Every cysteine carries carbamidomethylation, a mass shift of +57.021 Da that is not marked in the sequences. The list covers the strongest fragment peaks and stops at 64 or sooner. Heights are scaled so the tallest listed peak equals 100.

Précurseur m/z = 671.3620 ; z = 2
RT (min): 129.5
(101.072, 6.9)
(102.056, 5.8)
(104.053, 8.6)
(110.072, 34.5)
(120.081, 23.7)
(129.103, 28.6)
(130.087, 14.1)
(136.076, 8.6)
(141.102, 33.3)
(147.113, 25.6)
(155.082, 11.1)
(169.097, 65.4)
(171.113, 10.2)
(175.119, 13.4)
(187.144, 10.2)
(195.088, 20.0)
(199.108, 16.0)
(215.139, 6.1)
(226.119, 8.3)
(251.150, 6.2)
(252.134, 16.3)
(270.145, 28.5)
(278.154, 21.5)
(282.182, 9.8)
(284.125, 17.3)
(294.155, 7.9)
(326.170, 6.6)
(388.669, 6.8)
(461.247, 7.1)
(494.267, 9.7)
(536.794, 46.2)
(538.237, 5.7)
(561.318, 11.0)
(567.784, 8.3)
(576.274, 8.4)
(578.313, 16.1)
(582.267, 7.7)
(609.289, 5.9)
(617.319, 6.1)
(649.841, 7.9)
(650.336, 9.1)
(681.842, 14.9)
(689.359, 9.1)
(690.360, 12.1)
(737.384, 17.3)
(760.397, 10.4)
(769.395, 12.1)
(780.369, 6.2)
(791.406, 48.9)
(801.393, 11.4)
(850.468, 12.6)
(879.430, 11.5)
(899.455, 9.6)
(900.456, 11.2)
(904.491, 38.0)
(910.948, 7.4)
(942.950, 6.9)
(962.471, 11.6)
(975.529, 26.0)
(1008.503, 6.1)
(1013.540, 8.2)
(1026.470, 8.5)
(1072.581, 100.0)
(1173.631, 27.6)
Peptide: APTPAITESWLR (prob. 99%)
Elemental formula: C61H96N16O18 | Calculated mass: 1340.7089 Da | Mass error: +0.4 ppm | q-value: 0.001 | Source protein: 1-phosphatidylinositol 4,5-bisphosphate phosphodiesterase gamma (PLCG2, A0A8V0XNI4) | Location: 189-200 | Neutral mass: 1340.709 Da | Order not fixed by the main ion series: A1-P2, S9-L11
Interpreted peaks:
y9: 1072.581
b2: 169.097
y6: 791.406
y9 2+: 536.794
y7: 904.491
a2: 141.102
b3: 270.145
y10: 1173.631
y8: 975.529
b3-H2O: 252.134
y10-H2O 2+: 578.313
PT internal: 199.108
y1: 175.119
y5: 690.360
y4: 561.318
IT-CO internal: 187.144
PT-CO internal: 171.113
PAI internal: 282.182
IT internal: 215.139
imm E: 102.056

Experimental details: Sample details: organism: Gallus gallus; fraction: high-pH fraction 7. The sample was digested using trypsin. Instrument: Q Exactive; fragmentation: HCD.